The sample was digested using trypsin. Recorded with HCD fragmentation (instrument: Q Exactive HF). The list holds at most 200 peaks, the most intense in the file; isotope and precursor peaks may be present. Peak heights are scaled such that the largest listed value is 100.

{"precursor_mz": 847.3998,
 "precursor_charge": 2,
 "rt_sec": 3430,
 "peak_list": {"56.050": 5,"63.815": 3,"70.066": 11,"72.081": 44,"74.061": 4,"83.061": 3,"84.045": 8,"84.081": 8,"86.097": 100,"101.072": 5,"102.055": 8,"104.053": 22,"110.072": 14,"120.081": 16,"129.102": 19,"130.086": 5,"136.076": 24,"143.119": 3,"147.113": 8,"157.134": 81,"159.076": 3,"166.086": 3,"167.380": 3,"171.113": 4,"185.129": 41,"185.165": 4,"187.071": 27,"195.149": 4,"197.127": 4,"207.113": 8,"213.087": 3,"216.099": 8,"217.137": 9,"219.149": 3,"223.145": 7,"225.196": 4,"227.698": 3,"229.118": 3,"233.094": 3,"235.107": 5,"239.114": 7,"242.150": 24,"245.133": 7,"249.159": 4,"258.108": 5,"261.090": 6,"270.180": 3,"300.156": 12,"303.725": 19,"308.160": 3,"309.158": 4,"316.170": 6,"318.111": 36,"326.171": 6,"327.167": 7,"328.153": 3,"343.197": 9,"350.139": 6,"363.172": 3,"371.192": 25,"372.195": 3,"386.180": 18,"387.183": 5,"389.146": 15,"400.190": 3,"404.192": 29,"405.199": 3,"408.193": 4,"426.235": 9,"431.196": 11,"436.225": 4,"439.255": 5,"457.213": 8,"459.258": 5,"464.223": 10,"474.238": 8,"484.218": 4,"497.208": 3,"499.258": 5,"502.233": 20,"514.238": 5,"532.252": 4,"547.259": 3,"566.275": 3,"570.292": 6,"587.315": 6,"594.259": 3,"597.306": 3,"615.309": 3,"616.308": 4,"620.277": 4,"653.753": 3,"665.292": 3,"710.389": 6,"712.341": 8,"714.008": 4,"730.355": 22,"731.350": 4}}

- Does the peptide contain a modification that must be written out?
  No modifications to list.

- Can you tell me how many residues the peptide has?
  Residue count: 15.

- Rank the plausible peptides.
  AIGEMLYADPTQHTF - 0.99

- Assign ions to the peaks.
  y1	166.086
y3	404.192
y4	532.252
y6	730.355
b2	185.129
b3	242.150
b4	371.192
b5	502.233
b6	615.309
y3-H2O	386.180
y4-H2O	514.238
y6-H2O	712.341
b5-H2O	484.218
b6-H2O	597.306
a2	157.134
a4	343.197
a5	474.238
int IG-CO	143.119
int GE-CO	159.076
int IG	171.113
int GE	187.071
int YA-CO	207.113
int DP	213.087
int ML-CO	217.137
int EM-CO	233.094
int YA	235.107
int HT	239.114
int ML	245.133
int EM	261.090
int IGE	300.156
int PTQ-H2O	309.158
int GEM	318.111
int PTQ	327.167
int MLY	408.193
int IGEM	431.196
int PTQH	464.223
immonium P	70.066
immonium T	74.061
immonium E-H2O	84.045
immonium L/I	86.097
immonium Q	101.072
immonium E	102.055
immonium M	104.053
immonium H	110.072
immonium F	120.081
immonium Y	136.076
b4 isotope	372.195
y3-H2O isotope	387.183
y3 isotope	405.199

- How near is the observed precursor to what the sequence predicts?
  The calculated m/z equals 847.3982; accordingly, the error equals +1.9 ppm.